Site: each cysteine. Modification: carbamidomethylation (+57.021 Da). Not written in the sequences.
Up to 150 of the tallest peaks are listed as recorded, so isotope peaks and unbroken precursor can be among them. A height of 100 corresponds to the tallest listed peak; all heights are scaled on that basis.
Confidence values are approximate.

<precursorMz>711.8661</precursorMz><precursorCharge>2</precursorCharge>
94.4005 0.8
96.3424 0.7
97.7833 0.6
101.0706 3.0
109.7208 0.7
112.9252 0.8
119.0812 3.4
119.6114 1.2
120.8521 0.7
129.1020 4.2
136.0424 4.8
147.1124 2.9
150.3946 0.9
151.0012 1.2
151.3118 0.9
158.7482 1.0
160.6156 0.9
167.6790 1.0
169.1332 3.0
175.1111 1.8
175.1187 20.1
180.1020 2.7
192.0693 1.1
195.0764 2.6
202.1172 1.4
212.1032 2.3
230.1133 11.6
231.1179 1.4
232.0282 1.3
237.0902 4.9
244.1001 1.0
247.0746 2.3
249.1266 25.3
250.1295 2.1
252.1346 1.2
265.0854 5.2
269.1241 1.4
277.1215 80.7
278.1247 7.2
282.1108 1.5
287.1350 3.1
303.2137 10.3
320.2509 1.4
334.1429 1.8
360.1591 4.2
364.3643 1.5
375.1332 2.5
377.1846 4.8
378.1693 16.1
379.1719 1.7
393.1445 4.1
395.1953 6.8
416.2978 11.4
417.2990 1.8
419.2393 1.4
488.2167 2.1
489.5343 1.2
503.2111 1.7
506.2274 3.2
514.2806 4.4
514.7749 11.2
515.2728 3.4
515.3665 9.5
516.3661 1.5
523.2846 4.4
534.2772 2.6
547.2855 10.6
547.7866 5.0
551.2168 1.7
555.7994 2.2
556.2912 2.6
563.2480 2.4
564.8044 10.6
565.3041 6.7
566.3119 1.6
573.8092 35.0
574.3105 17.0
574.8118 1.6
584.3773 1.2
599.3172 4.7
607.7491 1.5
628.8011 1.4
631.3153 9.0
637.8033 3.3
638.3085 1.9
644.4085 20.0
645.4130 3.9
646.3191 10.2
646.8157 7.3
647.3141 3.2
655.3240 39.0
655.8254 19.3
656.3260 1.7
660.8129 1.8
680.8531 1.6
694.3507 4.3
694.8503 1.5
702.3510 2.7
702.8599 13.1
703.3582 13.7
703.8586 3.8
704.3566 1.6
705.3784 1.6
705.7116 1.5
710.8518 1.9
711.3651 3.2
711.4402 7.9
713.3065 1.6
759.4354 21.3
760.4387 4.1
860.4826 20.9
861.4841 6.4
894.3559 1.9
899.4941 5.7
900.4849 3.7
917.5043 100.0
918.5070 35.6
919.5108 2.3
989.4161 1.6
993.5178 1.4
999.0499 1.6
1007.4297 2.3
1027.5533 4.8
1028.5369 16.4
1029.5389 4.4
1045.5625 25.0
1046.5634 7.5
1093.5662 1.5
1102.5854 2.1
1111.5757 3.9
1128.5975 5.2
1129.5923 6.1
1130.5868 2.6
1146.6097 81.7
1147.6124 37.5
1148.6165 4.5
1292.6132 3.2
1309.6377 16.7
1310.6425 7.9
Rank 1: IM[Dioxidation]TQGTDEVIKR
Match probability: 90%
Modifications: dioxidation on M2 | Calculated monoisotopic mass: 1421.7184 Da | Mass error: -0.5 ppm | Matched intensity: 85% | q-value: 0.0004 | Neutral mass: 1421.718 Da | Order not shown by the fragments: none
Peak annotations:
Q immonium	101.0706
y1	175.1187
int. TQ-CO	202.1172
int. TQ-H2O	212.1032
int. TQ	230.1133
int. TQ iso1	231.1179
int. M[Dioxidation]T-CO	237.0902
int. M[Dioxidation]T-H2O	247.0746
a2	249.1266
a2 iso1	250.1295
int. M[Dioxidation]T	265.0854
int. TQG-H2O	269.1241
b2	277.1215
b2 iso1	278.1247
int. TQG	287.1350
y2	303.2137
b3-H2O	360.1591
int. M[Dioxidation]TQ-H2O	375.1332
b3	378.1693
b3 iso1	379.1719
int. M[Dioxidation]TQ	393.1445
y3	416.2978
y3 iso1	417.2990
b4-H2O	488.2167
b4	506.2274
y9-H2O++	514.2806
y9-NH3++	514.7749
y9-NH3++ iso1	515.2728
y4	515.3665
y4 iso1	516.3661
y9++	523.2846
b5	563.2480
y10-H2O++	564.8044
y10-H2O++ iso1	565.3041
y10++	573.8092
y10++ iso1	574.3105
y10++ iso2	574.8118
y5	644.4085
y5 iso1	645.4130
y11-H2O++	646.3191
y11-H2O++ iso1	646.8157
y11-H2O++ iso2	647.3141
y11++	655.3240
y11++ iso1	655.8254
y11++ iso2	656.3260
prec-H2O++	702.8599
prec-NH3++	703.3582
prec-NH3++ iso1	703.8586
prec-NH3++ iso2	704.3566
y6	759.4354
y6 iso1	760.4387
y7	860.4826
y7 iso1	861.4841
y8-H2O	899.4941
y8-NH3	900.4849
y8	917.5043
y8 iso1	918.5070
y8 iso2	919.5108
b9-H2O	989.4161
b9	1007.4297
y9-H2O	1027.5533
y9-NH3	1028.5369
y9-NH3 iso1	1029.5389
y9	1045.5625
y9 iso1	1046.5634
y10-H2O	1128.5975
y10-NH3	1129.5923
y10-NH3 iso1	1130.5868
y10	1146.6097
y10 iso1	1147.6124
y10 iso2	1148.6165
y11-NH3	1292.6132
y11	1309.6377
y11 iso1	1310.6425

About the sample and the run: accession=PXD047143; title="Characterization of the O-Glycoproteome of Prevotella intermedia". The material is from Prevotella intermedia ATCC 25611 = DSM 20706. Cleavage enzyme: trypsin. The mass spectrometer was Orbitrap Fusion Lumos.